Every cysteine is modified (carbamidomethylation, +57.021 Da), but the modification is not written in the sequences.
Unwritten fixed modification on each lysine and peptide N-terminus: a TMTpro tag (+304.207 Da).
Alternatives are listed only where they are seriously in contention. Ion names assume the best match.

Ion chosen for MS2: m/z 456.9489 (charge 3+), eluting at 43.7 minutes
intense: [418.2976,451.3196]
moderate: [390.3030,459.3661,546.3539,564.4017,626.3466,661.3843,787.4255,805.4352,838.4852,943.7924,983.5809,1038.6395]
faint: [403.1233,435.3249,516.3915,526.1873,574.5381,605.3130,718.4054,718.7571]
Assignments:
  451.3196 y1 +K
  564.4017 y2 +I
  418.2976 b1 +L
  546.3539 b2 +Q
  661.3843 b3 +D
  718.4054 b4 +G
  805.4352 b5 +S
  787.4255 b5-H2O
  390.3030 a1
Putative IDs: {"LQDGSIK": 0.99}
Formula: C48[13C]14H107N11[15N]4O18
Precursor mass error: -1.5 ppm
Explained intensity: 77%
Bonds covered: 6 of 6
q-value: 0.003
Protein: Protein-L-isoaspartate(D-aspartate) O-methyltransferase (PCMT1, P22061)
Protein positions: 198-204
Species: Homo sapiens
Neutral mass: 1367.825 Da

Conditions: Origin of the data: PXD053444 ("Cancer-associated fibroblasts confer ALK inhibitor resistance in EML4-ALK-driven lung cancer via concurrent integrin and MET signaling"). Species of origin: Homo sapiens. Conditions of this sample: run type: fraction series; extract: whole proteome (no phospho-enrichment); tmt channels: vehicle (DMSO) or ALK inhibitor (AL1), monoculture or coculture with fibroblasts, 4 replicates each; fraction: 16. Digest: trypsin. Mass spectrometer: Q Exactive.